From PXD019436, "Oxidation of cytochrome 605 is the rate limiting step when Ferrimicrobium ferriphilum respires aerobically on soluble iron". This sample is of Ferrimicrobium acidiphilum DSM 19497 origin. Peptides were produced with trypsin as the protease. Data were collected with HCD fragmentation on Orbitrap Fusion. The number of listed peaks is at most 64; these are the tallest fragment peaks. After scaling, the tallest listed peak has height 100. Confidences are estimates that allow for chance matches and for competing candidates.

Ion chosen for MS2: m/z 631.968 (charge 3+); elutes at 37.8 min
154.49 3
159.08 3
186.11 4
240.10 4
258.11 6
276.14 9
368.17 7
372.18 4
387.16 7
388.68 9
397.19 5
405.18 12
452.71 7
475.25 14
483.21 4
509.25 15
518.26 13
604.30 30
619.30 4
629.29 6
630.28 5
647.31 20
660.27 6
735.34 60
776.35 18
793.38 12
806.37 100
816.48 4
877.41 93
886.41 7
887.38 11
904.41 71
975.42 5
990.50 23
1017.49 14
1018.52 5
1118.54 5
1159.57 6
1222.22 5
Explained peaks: {"y5": 475.25, "y6 +E": 604.30, "y7 +M": 735.34, "y7++": 368.17, "y8 +A": 806.37, "y9 +A": 877.41, "y10 +L": 990.50, "y11 +Q": 1118.54, "b2 +FQ": 276.14, "b3 +E": 405.18, "b4 +L": 518.26, "b5 +E": 647.31, "b6 +E": 776.35, "b7 +Q": 904.41, "b8 +L": 1017.49, "b10 +AA": 1159.57, "b5-H2O": 629.29, "b5-NH3": 630.28, "b7-H2O": 886.41, "b7-NH3": 887.38, "int(QE-H2O)": 240.10, "int(QE)": 258.11, "int(ELE)": 372.18}
Best candidate: FQELEEQLAAMEAEGAK (0.99)
Mods: none; Elemental formula: C81H128N20O30S; Theoretical neutral mass: 1892.8826 Da; Explained intensity: 85%; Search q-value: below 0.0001; From protein: DNA-directed RNA polymerase subunit beta' (rpoC, A0A0D8FX28); Organism: Ferrimicrobium acidiphilum; Neutral mass: 1892.882 Da